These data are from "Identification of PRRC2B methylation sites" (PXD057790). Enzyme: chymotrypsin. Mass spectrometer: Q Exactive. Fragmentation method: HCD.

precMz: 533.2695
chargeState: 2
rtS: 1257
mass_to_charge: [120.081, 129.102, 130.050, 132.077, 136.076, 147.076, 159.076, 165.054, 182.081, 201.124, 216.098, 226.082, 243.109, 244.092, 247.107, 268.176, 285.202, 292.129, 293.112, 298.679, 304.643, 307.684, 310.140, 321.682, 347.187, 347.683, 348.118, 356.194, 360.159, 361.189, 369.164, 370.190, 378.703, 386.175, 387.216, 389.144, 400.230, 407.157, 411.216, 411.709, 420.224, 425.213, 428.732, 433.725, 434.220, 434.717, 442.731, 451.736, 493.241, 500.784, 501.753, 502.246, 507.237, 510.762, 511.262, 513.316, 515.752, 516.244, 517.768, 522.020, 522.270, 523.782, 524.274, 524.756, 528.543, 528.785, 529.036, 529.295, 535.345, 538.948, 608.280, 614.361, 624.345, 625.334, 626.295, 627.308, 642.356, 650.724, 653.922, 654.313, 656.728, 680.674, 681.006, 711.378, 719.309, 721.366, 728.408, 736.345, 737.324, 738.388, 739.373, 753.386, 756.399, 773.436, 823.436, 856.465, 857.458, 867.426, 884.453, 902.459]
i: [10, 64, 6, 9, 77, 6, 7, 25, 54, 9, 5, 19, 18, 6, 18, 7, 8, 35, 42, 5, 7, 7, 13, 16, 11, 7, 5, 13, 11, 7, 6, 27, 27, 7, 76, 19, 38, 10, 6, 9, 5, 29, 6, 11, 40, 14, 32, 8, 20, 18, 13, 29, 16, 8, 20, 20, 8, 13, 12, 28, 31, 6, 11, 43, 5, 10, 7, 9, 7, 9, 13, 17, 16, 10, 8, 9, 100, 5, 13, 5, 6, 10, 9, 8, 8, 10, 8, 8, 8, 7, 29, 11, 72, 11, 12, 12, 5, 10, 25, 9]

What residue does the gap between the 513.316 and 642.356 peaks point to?
A residue mass of 129.043, that of glutamate (E), matches the observed gap of 129.040.

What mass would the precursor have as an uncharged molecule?
With 1.00728 as the proton mass, (m/z − 1.00728) × 2 = 1064.524 Da.

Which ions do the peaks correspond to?
182.081 = y1 +Y, 310.140 = y2 +Q, 285.202 = b2 +RK, 400.230 = b3 +D, 513.316 = b4 +I, 642.356 = b5 +E, 321.682 = b5²⁺, 756.399 = b6 +N, 378.703 = b6²⁺, 884.453 = b7 +Q, 442.731 = b7²⁺, 292.129 = y2-H2O, 293.112 = y2-NH3, 407.157 = y3-NH3, 268.176 = b2-NH3, 624.345 = b5-H2O, 625.334 = b5-NH3, 738.388 = b6-H2O, 739.373 = b6-NH3, 370.190 = b6-NH3²⁺, 867.426 = b7-NH3, 433.725 = b7-H2O²⁺, 434.220 = b7-NH3²⁺, 614.361 = a5, 728.408 = a6, 856.465 = a7, 524.756 = p-NH3²⁺, 216.098 = int. EN-CO, 226.082 = int. EN-H2O, 243.109 = int. NQ, 244.092 = int. EN, 136.076 = immonium Y

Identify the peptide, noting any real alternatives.
RKDIENQY (very high, 99%)